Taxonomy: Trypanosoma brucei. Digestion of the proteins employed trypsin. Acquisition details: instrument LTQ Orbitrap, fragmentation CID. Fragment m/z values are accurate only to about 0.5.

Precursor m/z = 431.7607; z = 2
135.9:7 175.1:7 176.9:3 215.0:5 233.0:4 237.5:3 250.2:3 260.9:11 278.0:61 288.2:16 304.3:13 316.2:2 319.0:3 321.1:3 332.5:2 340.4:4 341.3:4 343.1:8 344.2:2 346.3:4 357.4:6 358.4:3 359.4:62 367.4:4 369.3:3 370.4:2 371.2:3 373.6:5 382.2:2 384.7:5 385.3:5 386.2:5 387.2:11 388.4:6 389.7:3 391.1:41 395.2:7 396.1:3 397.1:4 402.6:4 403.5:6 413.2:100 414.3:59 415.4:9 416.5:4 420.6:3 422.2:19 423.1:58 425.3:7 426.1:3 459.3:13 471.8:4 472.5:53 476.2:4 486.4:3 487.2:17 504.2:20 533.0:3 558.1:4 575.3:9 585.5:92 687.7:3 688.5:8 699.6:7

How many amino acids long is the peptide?
Its length is 7 residues.

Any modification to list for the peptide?
No.

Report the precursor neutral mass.
Applying (m/z − 1.00728) × 2 yields 861.507 Da.

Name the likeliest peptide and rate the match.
{"YNLLALR": "99%"}

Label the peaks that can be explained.
y_1	175.1
y_2	288.2
y_3	359.4
y_4	472.5
y_5	585.5
b_2	278.0
b_3	391.1
b_4	504.2
b_5	575.3
b_6	688.5
b_2-NH3	260.9
b_4-NH3	487.2
a_2	250.2
precursor-H2O^2+	423.1

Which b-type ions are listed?
b2, b3, b4, b5 and b6.